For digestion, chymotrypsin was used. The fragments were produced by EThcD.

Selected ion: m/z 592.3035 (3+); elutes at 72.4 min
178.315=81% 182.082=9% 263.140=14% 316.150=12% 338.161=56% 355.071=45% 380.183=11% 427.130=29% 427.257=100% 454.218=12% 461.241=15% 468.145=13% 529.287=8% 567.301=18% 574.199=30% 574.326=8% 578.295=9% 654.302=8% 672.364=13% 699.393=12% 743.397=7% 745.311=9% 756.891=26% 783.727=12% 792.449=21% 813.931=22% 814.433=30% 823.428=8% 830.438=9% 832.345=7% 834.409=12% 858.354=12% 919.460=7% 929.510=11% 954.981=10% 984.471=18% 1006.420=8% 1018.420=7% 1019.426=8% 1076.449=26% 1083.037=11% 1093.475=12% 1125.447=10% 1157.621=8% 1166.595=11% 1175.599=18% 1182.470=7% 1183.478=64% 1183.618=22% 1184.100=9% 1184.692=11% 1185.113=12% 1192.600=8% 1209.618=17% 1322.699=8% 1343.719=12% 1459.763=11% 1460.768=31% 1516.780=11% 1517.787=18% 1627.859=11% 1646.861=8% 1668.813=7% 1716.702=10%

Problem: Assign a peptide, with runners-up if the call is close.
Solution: {"NQGHIKPHIDSVWPF": "99%"}

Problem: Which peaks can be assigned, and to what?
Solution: 1460.768 z(12)+H, 814.433 c(14)^2 isotope, 756.891 b(13)^2, 813.931 c(14)^2, 792.449 c(7), 567.301 c(5), 1517.787 z(13)+H, 984.471 z(8), 1209.618 z(10), 263.140 y(2), 672.364 c(12)^2, 1343.719 c(12), 454.218 c(4), 316.150 c(3)-H, 1516.780 z(13), 1459.763 z(12), 929.510 c(8), 1322.699 z(11), 1157.621 c(10)

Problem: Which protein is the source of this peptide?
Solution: Synaptic vesicle membrane protein VAT-1 homolog (VAT1, Q99536), residues 350 to 364.

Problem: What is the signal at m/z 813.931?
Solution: Assignment for m/z 813.931: c(14)^2, i.e. the first 14 residues (NQGHIKPHIDSVWP), charge 2+.

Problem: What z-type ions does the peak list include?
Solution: z8, z10, z11, z12 and z13.

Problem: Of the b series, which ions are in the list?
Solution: b13.